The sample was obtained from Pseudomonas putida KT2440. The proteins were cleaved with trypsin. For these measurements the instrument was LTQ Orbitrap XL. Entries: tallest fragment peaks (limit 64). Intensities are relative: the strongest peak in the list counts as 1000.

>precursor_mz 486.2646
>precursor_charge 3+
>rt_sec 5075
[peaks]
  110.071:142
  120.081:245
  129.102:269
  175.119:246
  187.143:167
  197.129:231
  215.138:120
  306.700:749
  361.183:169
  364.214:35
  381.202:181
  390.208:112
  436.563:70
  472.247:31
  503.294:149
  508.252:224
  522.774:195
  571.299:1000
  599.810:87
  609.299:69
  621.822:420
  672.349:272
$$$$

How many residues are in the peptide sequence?
Residue count: 13.

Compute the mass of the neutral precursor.
With 1.00728 as the proton mass, (m/z − 1.00728) × 3 = 1455.772 Da.

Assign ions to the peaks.
y1 175.12
a2 187.14
b2-H2O 197.13
b2 215.14
y5^2+ 306.70
y6^2+ 364.21
y10^3+ 381.20
y8^2+ 472.25
y9^2+ 522.77
y10^2+ 571.30
y11^2+ 621.82
y12^2+ 672.35

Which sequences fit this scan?
LTTPTTDDARLPR
Assignment confidence: secure, 99%